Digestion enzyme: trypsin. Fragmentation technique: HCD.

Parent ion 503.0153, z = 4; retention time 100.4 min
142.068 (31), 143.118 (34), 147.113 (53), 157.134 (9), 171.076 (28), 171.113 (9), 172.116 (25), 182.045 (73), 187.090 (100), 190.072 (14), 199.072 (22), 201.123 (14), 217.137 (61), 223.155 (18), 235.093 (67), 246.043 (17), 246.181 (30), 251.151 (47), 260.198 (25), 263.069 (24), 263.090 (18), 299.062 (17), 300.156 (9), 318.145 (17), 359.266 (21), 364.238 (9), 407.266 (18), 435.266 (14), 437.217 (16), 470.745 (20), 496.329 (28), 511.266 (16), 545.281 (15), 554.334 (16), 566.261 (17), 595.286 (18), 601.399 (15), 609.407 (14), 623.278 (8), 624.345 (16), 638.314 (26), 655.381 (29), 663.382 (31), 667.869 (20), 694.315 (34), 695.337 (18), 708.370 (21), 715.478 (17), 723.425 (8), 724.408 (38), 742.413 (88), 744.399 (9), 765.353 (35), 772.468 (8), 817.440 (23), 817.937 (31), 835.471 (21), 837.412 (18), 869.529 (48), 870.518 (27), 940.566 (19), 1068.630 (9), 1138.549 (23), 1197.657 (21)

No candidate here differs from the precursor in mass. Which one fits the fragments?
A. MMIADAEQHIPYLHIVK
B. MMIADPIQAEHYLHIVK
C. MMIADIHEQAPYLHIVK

Option C: MMIADIHEQAPYLHIVK. Totals of matched b and y ions: 11 for A, 9 for B and 15 for C.

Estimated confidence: 99%
Fragment assignments:
m/z 147.113: y1
m/z 235.093: a2
m/z 246.181: y2
m/z 263.090: b2
m/z 300.156: int IAD
m/z 359.266: y3
m/z 364.238: int LHI
m/z 435.266: y7 2+
m/z 437.217: int ADIH
m/z 496.329: y4
m/z 511.266: int PYLH
m/z 609.407: y5
m/z 667.869: y11 2+
m/z 723.425: int PYLHIV
m/z 724.408: y12 2+
m/z 772.468: y6
m/z 817.440: y14 2+
m/z 817.937: y14 2+ isotope
m/z 869.529: y7
m/z 940.566: y8
m/z 1068.630: y9
m/z 1197.657: y10
Likely co-fragmented peptide: DM[+15.9949]STFFIK [z=2] - y2 260.198, b2 263.069, y3 407.266, y4 554.334, y5 655.381, y6 742.413